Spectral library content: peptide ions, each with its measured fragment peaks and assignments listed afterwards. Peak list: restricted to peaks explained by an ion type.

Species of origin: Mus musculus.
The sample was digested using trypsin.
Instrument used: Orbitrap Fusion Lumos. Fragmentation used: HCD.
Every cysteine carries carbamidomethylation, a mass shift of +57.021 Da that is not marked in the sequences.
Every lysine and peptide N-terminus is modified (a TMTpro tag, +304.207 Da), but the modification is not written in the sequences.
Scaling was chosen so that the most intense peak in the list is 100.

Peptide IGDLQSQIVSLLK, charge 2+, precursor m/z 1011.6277
• 101.071,"5" = immonium Q
• 305.214,"50" = whole tag
• 329.182,"7" = internal LQS
• 390.302,"32" = a1
• 418.298,"73" = b1
• 451.320,"100" = y1
• 475.320,"10" = b2
• 564.404,"48" = y2
• 590.347,"86" = b3
• 677.488,"21" = y3
• 703.429,"35" = b4
• 764.521,"59" = y4
• 803.496,"7" = a5
• 831.490,"35" = b5
• 863.590,"23" = y5
• 918.524,"19" = b6
• 976.670,"14" = y6
• 1028.566,"8" = b7-H2O
• 1046.581,"38" = b7
• 1159.665,"27" = b8
• 1160.667,"28" = b8 isotope
• 1258.728,"11" = b9
• 1345.767,"9" = b10
Confidence: confident

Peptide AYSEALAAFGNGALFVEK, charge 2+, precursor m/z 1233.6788
• 305.215,"32" = whole tag
• 348.256,"27" = a1
• 376.251,"80" = b1
• 451.320,"72" = y1
• 539.315,"34" = b2
• 580.364,"77" = y2
• 679.430,"36" = y3
• 755.388,"84" = b4
• 826.426,"100" = b5
• 939.513,"69" = b6
• 1010.551,"80" = b7
• 1081.578,"41" = b8
Confidence: confident

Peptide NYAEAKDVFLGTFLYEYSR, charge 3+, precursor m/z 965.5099
• 120.081,"27" = immonium F
• 136.076,"24" = immonium Y
• 175.119,"39" = y1
• 293.113,"9" = internal YE
• 305.215,"34" = whole tag
• 419.258,"45" = b1
• 425.215,"35" = y3
• 554.259,"13" = y4
• 554.327,"16" = a2
• 582.323,"29" = b2
• 643.376,"12" = b6++
• 653.359,"31" = b3
• 700.888,"100" = b7++
• 717.321,"26" = y5
• 750.422,"42" = b8++
• 782.403,"41" = b4
• 823.956,"56" = b9++
• 830.404,"20" = y6
• 853.437,"23" = b5
• 880.500,"19" = b10++
• 909.009,"14" = b11++
• 950.521,"16" = b12-H2O++
• 959.528,"17" = b12++
• 977.470,"24" = y7
• 1033.070,"10" = b13++
• 1057.069,"18" = y15++
• 1078.525,"16" = y8
• 1121.593,"11" = y16++
• 1135.543,"80" = y9
• 1157.112,"11" = y17++
• 1238.639,"16" = y18++
• 1248.625,"50" = y10
• 1395.697,"57" = y11
• 1494.764,"67" = y12
• 1609.802,"26" = y13
Confidence: confident

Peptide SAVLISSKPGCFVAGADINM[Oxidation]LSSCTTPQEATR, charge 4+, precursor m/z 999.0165
• 175.119,"15" = y1
• 201.124,"5" = internal IS
• 226.119,"9" = internal PQ
• 262.086,"16" = internal NM[Oxidation]
• 276.167,"11" = y2
• 305.215,"12" = whole tag
• 315.113,"8" = internal PGC
• 315.131,"5" = internal AGAD
• 347.204,"21" = y3
• 355.161,"8" = internal PQE
• 375.170,"6" = internal INM[Oxidation]
• 392.247,"8" = b1
• 426.199,"6" = internal PQEA
• 462.179,"7" = internal PGCF
• 463.284,"13" = b2
• 476.247,"9" = y4
• 561.250,"8" = internal PGCFV
• 562.353,"33" = b3
• 604.303,"5" = y5
• 607.375,"6" = internal SSK
• 632.288,"7" = internal PGCFVA
• 675.438,"43" = b4
• 684.335,"8" = y6-NH3
• 688.943,"24" = b8-H2O++
• 697.948,"100" = b8++
• 701.359,"91" = y6
• 788.522,"23" = b5
• 802.408,"22" = y7
• 855.001,"10" = b11++
• 875.554,"9" = b6
• 903.455,"25" = y8
• 928.537,"13" = b12++
• 929.037,"20" = b12++ isotope
• 978.070,"19" = b13++
• 978.571,"29" = b13++ isotope
• 1013.588,"12" = b14++
• 1014.090,"22" = b14++ isotope
• 1042.099,"5" = b15++
• 1042.601,"9" = b15++ isotope
• 1063.487,"18" = y9
• 1077.619,"5" = b16++
• 1078.119,"9" = b16++ isotope
• 1135.131,"17" = b17++
• 1135.633,"32" = b17++ isotope
• 1150.518,"28" = y10
• 1219.538,"4" = y11-H2O
• 1237.550,"40" = y11
• 1350.633,"9" = y12
• 1351.634,"11" = y12 isotope
• 1394.890,"6" = b8
Confidence: confident

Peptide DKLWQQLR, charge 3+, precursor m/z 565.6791
• 158.093,"21" = y1-NH3
• 159.092,"27" = immonium W
• 175.119,"100" = y1
• 288.204,"82" = y2
• 305.215,"53" = whole tag
• 420.242,"55" = b1
• 426.776,"20" = b2++
• 483.319,"66" = b3++
• 544.319,"18" = y4
• 576.358,"49" = b4++
• 638.399,"55" = y7++
• 640.388,"45" = b5++
• 695.910,"16" = b6-NH3++
• 704.418,"31" = b6++
• 730.402,"26" = y5
• 843.484,"20" = y6
Confidence: confident

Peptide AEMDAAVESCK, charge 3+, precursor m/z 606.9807
• 104.053,"3" = immonium M
• 143.118,"4" = internal AV-CO
• 171.113,"3" = internal AV
• 201.123,"5" = internal VE-CO
• 229.119,"8" = internal VE
• 247.075,"7" = internal MD
• 305.215,"11" = whole tag
• 306.179,"16" = y2++
• 349.695,"4" = y3++
• 376.117,"3" = internal EMD
• 376.252,"12" = b1
• 451.321,"58" = y1
• 505.295,"24" = b2
• 611.352,"32" = y2
• 636.336,"10" = b3
• 698.384,"48" = y3
• 733.350,"3" = b4-H2O
• 751.363,"79" = b4
• 794.405,"3" = a5
• 809.417,"13" = y4-H2O
• 822.401,"62" = b5
• 827.427,"32" = y4
• 865.440,"7" = a6
• 893.437,"100" = b6
• 926.497,"5" = y5
• 992.507,"10" = b7
• 1121.552,"3" = b8
Confidence: confident